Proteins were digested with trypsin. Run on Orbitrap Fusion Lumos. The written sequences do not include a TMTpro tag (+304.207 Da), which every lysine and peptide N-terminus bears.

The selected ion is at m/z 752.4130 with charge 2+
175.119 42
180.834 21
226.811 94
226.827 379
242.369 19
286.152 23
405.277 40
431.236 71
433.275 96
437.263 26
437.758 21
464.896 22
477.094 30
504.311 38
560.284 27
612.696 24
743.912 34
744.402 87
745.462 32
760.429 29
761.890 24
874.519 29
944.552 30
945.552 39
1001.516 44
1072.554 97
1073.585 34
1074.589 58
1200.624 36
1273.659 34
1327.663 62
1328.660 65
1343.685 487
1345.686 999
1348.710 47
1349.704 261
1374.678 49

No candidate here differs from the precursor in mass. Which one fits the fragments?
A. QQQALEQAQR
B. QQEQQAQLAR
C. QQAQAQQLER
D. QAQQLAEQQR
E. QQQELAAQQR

QAQQLAEQQR (D). Matched b and y ions: 4 for A, 2 for B, 4 for C, 9 for D and 4 for E.

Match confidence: 0.99
Assignments: y1 (175.119), y2-NH3 (286.152), a1 (405.277), y3 (431.236), b1 (433.275), b2 (504.311), y4 (560.284), parent-NH3(2+) (743.912), y6 (744.402), b4 (760.429), b6 (944.552), b7 (1073.585)